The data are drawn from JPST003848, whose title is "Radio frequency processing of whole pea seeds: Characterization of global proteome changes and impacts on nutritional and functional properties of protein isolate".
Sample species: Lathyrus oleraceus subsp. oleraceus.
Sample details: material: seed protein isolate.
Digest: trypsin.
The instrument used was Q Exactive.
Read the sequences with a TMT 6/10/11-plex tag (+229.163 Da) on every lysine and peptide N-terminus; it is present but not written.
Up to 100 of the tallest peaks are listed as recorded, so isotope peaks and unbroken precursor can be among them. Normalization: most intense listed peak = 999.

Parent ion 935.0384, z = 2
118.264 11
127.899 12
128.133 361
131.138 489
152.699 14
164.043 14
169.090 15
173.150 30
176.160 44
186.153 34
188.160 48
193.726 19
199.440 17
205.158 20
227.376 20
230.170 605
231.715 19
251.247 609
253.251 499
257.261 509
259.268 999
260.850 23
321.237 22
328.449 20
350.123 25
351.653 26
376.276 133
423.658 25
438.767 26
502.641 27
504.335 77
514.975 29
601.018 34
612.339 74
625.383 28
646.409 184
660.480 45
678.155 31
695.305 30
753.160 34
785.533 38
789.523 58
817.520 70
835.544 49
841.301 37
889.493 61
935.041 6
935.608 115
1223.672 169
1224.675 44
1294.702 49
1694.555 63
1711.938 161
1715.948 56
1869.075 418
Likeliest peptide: TKEYAGDAAQK (very high, 99%)
Modifications: only the fixed ones; Elemental formula: C74[13C]12H140N17[15N]3O25; Calculated mass: 1868.0612 Da; Precursor mass error: +0.6 ppm; Bonds covered: 6 of 10; Taxon: Pisum sativum; Neutral mass: 1868.062 Da
Fragment matches: 128.133 [reporter ion] | 131.138 [reporter ion] | 230.170 [tag ion] | 376.276 [y1] | 504.335 [y2] | 612.339 [b7(2+)] | 646.409 [y4] | 660.480 [a2] | 789.523 [a3] | 817.520 [b3] | 889.493 [y7] | 935.041 [precursor(2+)] | 1223.672 [b7] | 1224.675 [b7 isotope] | 1294.702 [b8] | 1869.075 [precursor]